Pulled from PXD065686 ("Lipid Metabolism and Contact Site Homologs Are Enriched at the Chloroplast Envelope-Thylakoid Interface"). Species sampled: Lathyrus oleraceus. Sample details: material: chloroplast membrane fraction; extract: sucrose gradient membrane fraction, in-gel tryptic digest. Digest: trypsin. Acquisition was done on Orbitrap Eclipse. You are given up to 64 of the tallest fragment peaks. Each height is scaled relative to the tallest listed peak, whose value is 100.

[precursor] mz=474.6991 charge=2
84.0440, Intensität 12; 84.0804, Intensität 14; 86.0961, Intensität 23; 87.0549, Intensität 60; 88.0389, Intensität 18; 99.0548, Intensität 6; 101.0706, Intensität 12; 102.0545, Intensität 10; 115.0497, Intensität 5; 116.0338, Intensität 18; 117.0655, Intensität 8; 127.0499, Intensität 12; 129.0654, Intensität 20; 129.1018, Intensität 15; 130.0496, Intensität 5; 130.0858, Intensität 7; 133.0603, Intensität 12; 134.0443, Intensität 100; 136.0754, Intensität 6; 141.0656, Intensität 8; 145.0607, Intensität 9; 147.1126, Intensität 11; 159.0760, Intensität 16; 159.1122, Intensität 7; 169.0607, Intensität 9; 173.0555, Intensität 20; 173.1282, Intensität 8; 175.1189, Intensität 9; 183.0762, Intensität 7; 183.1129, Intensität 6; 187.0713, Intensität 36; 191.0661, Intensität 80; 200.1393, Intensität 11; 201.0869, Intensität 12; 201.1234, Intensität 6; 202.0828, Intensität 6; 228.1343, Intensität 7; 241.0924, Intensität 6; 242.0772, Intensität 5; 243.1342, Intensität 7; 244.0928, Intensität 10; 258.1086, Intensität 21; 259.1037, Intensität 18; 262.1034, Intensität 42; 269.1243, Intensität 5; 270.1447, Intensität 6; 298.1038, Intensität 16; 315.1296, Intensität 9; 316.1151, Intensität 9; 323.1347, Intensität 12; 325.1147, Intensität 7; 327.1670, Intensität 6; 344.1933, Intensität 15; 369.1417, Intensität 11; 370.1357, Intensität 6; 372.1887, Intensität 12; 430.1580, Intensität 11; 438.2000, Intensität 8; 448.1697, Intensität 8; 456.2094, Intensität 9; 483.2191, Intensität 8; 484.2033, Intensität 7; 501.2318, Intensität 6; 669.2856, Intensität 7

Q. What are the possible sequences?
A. GSNLEGEAGN[+0.9840] (prob. 98%)

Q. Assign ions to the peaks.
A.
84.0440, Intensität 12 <imm(E-H2O)>; 84.0804, Intensität 14 <unassigned>; 86.0961, Intensität 23 <imm(L/I)>; 87.0549, Intensität 60 <imm(N)>; 88.0389, Intensität 18 <unassigned>; 99.0548, Intensität 6 <unassigned>; 101.0706, Intensität 12 <unassigned>; 102.0545, Intensität 10 <imm(E)>; 115.0497, Intensität 5 <unassigned>; 116.0338, Intensität 18 <y1-H2O>; 117.0655, Intensität 8 <a2>; 127.0499, Intensität 12 <b2-H2O>; 129.0654, Intensität 20 <unassigned>; 129.1018, Intensität 15 <unassigned>; 130.0496, Intensität 5 <unassigned>; 130.0858, Intensität 7 <unassigned>; 133.0603, Intensität 12 <unassigned>; 134.0443, Intensität 100 <y1>; 136.0754, Intensität 6 <unassigned>; 141.0656, Intensität 8 <unassigned>; 145.0607, Intensität 9 <b2>; 147.1126, Intensität 11 <unassigned>; 159.0760, Intensität 16 <unassigned>; 159.1122, Intensität 7 <unassigned>; 169.0607, Intensität 9 <unassigned>; 173.0555, Intensität 20 <y2-H2O>; 173.1282, Intensität 8 <unassigned>; 175.1189, Intensität 9 <unassigned>; 183.0762, Intensität 7 <unassigned>; 183.1129, Intensität 6 <unassigned>; 187.0713, Intensität 36 <unassigned>; 191.0661, Intensität 80 <y2>; 200.1393, Intensität 11 <unassigned>; 201.0869, Intensität 12 <unassigned>; 201.1234, Intensität 6 <unassigned>; 202.0828, Intensität 6 <unassigned>; 228.1343, Intensität 7 <unassigned>; 241.0924, Intensität 6 <b3-H2O>; 242.0772, Intensität 5 <b3-NH3>; 243.1342, Intensität 7 <unassigned>; 244.0928, Intensität 10 <y3-H2O>; 258.1086, Intensität 21 <internal-GEA>; 259.1037, Intensität 18 <b3>; 262.1034, Intensität 42 <y3>; 269.1243, Intensität 5 <unassigned>; 270.1447, Intensität 6 <unassigned>; 298.1038, Intensität 16 <internal-EGE-H2O>; 315.1296, Intensität 9 <internal-GEAG>; 316.1151, Intensität 9 <internal-EGE>; 323.1347, Intensität 12 <unassigned>; 325.1147, Intensität 7 <unassigned>; 327.1670, Intensität 6 <unassigned>; 344.1933, Intensität 15 <a4>; 369.1417, Intensität 11 <unassigned>; 370.1357, Intensität 6 <unassigned>; 372.1887, Intensität 12 <b4>; 430.1580, Intensität 11 <y5-H2O>; 438.2000, Intensität 8 <unassigned>; 448.1697, Intensität 8 <y5>; 456.2094, Intensität 9 <unassigned>; 483.2191, Intensität 8 <b5-H2O>; 484.2033, Intensität 7 <b5-NH3>; 501.2318, Intensität 6 <b5>; 669.2856, Intensität 7 <b7-H2O>

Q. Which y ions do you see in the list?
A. y1, y2, y3 and y5.

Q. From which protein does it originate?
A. Protein FATTY ACID EXPORT 3, chloroplastic (KIW84_033921, A0A9D4XY60, Pisum sativum), residues 298 to 307.